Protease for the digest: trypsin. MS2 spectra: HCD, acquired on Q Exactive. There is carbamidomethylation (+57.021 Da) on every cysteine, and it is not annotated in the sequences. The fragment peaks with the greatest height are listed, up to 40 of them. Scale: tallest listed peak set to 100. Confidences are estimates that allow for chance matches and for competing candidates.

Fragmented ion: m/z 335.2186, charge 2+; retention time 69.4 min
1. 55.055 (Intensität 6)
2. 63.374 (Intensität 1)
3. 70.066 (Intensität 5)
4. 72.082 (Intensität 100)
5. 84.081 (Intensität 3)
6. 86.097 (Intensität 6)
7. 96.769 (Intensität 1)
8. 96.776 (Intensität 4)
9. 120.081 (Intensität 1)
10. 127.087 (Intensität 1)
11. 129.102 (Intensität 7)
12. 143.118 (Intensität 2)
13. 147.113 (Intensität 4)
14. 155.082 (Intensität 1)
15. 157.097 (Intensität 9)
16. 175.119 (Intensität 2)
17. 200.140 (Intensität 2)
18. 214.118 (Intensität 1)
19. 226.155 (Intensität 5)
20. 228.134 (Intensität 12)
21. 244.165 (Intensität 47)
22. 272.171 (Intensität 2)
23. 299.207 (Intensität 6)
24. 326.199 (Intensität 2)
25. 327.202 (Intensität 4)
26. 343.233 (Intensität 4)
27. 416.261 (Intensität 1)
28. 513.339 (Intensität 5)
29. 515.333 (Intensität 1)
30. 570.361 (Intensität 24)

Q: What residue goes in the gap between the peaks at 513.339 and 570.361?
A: Subtraction gives 57.022, which matches the residue mass of glycine (G) (57.021).

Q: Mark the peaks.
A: V immonium 72.082, y2 244.165, y6 570.361, int(GGI) 228.134, b2 157.097, a2 129.102, L/I immonium 86.097, a4 299.207, y2-H2O 226.155, y5 513.339, P immonium 70.066, b4 327.202, y3 343.233, y1 147.113, K-NH3 immonium 84.081, b3 214.118

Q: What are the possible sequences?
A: VGGIVPK
Est. probability: 99%